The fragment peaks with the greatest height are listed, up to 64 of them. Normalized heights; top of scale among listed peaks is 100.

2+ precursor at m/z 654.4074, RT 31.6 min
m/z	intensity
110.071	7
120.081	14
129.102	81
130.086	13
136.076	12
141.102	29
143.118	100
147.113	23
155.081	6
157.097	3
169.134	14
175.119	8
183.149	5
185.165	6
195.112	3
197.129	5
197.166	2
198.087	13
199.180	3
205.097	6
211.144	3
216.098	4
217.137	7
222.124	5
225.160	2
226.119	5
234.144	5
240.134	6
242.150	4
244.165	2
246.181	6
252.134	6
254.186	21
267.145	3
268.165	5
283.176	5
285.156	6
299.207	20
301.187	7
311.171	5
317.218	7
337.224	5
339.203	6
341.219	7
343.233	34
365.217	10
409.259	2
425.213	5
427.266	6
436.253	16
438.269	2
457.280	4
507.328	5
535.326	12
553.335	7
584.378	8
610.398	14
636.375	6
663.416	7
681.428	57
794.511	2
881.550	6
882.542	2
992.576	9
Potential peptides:
1. [Carbamidomethyl]-LKQSLPPGLAVK | 0.70
Observed mass: 1306.800 Da
Interpreted peaks: a1 143.118, y1-18 129.102, y7 681.428, y1 147.113, b2 299.207, PPGLA internal 436.253, y1-17 130.086, PPGLAV internal 535.326, LPPG internal 365.217, y10-17 992.576, y6 584.378, y7(2+) 341.219, y3 317.218, y2 246.181, PPG internal 252.134, y9 881.550, PGLA internal 339.203, b3 427.266, PGL internal 268.165, GLA internal 242.150, y8 794.511, b3-18 409.259, PGLAV internal 438.269

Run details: Sampled organism(s): Homo sapiens. The sample: strain: HEK293T; material: cells; treatment: RAD52-FLAG bait; extract: anti-FLAG immunoprecipitation. Proteolytic enzyme: trypsin. Spectra were acquired by HCD fragmentation; the instrument was Q Exactive.